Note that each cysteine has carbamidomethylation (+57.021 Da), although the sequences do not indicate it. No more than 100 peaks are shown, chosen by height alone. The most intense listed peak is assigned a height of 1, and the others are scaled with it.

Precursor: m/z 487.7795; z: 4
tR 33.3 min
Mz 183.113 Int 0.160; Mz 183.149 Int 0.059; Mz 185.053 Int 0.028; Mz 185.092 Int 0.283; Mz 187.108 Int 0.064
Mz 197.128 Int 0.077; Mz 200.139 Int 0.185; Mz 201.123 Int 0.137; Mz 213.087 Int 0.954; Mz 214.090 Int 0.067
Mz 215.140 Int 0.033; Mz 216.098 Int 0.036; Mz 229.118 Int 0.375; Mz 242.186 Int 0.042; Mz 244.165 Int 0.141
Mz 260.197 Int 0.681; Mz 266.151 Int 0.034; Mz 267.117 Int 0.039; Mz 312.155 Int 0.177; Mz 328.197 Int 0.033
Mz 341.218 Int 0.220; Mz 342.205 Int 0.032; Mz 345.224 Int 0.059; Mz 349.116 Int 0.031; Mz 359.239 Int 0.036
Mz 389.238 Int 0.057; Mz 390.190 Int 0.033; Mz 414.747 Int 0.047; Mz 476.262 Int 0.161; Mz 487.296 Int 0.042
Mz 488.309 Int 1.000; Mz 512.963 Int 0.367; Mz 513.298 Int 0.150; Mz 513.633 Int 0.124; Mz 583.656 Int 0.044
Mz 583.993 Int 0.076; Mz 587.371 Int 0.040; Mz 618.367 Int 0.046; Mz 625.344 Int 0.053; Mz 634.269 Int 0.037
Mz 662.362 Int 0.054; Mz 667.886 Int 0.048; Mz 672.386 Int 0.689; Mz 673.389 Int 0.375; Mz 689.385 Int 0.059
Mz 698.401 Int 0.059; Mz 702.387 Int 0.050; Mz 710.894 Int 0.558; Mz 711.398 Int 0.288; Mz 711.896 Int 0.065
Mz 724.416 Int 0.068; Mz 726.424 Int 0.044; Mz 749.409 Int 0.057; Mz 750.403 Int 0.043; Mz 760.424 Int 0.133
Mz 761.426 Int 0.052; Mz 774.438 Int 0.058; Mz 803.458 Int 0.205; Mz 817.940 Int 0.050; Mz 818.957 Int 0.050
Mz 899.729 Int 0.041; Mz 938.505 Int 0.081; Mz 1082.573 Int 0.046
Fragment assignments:
  183.113 b2-NH3
  200.139 b2
  312.155 internal PDV
  328.197 y3-NH3
  345.224 y3
  414.747 y7²⁺
  476.262 y4
  512.963 y13³⁺
  513.298 y13³⁺+i
  513.633 y13³⁺+2i
  583.656 y15³⁺
  583.993 y15³⁺+i
  662.362 y11-NH3²⁺
  672.386 y6
  673.389 y6+i
  710.894 y12-NH3²⁺
  711.398 y12-NH3²⁺+i
  711.896 y12-NH3²⁺+2i
  760.424 y13-NH3²⁺
  817.940 y14-NH3²⁺
What it could be:
- AKPDVPLRNERPVMGLR [0.90]
Modified residues: none
Precursor error: +2.7 ppm
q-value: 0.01
Protein: Enkurin domain-containing protein (LMXM_24_0100, E9AWK0)
Stretches of unproven order: A1-K2, P3-D4, V5-E10, P12-V13, G15-R17

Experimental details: Sample species: Leishmania mexicana MHOM/GT/2001/U1103. Experimental condition: strain: MHOM/GT/2001/U1103 Cas9 T7; material: flagellar skeletons (axonemes) of promastigotes; genotype: parental (Cas9 T7); extract: detergent- and salt-insoluble flagellar skeleton fraction. Proteins were subjected to digestion with trypsin. Fragmentation: HCD; instrument: Q Exactive.